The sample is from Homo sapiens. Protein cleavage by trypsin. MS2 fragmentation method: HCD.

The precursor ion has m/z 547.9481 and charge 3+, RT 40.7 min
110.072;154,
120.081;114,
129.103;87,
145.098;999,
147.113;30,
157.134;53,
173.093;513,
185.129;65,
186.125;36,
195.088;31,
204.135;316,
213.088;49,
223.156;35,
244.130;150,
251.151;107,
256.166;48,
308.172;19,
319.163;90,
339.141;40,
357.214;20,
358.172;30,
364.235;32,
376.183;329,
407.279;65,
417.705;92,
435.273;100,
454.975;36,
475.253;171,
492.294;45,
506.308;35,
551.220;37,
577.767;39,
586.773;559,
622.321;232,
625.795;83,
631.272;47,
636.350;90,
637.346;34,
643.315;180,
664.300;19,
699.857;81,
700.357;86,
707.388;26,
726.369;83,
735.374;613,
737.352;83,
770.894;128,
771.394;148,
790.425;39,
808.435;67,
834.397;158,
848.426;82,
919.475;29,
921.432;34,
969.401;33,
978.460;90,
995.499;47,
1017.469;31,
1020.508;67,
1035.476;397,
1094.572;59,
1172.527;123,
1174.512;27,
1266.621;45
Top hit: TAAILHGGSPDFVGN(+0.98)GK [99%]
PTMs: deamidation on N15
Molecular formula: C72H112N20O24
Explained intensity: 90%
Bond coverage: 16 of 16
Protein's organism: Homo sapiens
Measured neutral mass: 1640.822 Da
Residues whose order the peaks leave open: none
Fragment matches: 110.072 [imm. H], 120.081 [imm. F], 129.103 [y(1)-H2O], 145.098 [a(2)], 147.113 [y(1)], 157.134 [internal AI-CO], 173.093 [b(2)], 185.129 [internal AI], 186.125 [y(2)-H2O], 195.088 [internal HG], 204.135 [y(2)], 213.088 [internal PD], 223.156 [internal LH-CO], 244.130 [b(3)], 251.151 [internal LH], 256.166 [internal AAI], 308.172 [internal LHG], 319.163 [y(3)], 339.141 [internal HGGS], 357.214 [b(4)], 358.172 [y(4)-H2O], 364.235 [internal ILH], 376.183 [y(4)], 417.705 [y(8)^2], 435.273 [internal AILH], 475.253 [y(5)], 577.767 [y(12)-H2O^2], 586.773 [y(12)^2], 622.321 [y(6)], 631.272 [internal PDFVGN(+0.98)], 643.315 [y(13)^2], 699.857 [y(14)^2], 700.357 [y(14)^2 isotope], 726.369 [y(15)-H2O^2], 735.374 [y(15)^2], 737.352 [y(7)], 770.894 [y(16)^2], 771.394 [y(16)^2 isotope], 790.425 [b(9)-H2O], 808.435 [b(9)], 834.397 [y(8)], 921.432 [y(9)], 978.460 [y(10)], 1017.469 [y(11)-H2O], 1020.508 [b(11)], 1035.476 [y(11)], 1172.527 [y(12)]